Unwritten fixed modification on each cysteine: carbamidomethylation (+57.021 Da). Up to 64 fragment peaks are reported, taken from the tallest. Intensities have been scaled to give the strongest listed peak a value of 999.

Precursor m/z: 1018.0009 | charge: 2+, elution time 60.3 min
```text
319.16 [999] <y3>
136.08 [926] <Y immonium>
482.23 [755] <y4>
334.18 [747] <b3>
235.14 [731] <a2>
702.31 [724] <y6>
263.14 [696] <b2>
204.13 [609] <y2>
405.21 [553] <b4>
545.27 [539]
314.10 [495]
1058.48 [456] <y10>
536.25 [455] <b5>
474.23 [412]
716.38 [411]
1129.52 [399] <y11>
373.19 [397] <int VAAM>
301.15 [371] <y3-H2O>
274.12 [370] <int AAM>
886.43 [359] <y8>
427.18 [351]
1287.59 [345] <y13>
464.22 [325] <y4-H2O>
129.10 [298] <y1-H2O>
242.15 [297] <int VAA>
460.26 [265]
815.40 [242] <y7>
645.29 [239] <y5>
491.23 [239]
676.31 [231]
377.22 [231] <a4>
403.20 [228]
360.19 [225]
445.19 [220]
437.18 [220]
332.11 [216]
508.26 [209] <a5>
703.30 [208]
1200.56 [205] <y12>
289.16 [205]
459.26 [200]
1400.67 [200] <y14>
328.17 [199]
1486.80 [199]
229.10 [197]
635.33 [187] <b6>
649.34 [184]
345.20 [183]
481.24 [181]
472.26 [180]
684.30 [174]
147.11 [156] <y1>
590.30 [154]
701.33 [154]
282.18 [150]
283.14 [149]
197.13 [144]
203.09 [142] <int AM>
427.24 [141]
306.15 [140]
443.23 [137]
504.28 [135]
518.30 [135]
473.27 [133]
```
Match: YVAAMVLSAAGDALGYYN[Deamidated]GK
How sure: 99%
Modified residues: deamidation on N18 | Calculated monoisotopic mass: 2033.9768 Da | Precursor error: +5.1 ppm | Share of listed intensity explained: 62% | Bonds covered: 17 of 19 | Protein's organism: Homo sapiens | Measured neutral mass: 2033.987 Da | Order taken from the database: Y1-V2, G11-D12

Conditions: The sample was prepared from Homo sapiens. Digestion was done with trypsin. Tandem mass spectra were obtained by HCD.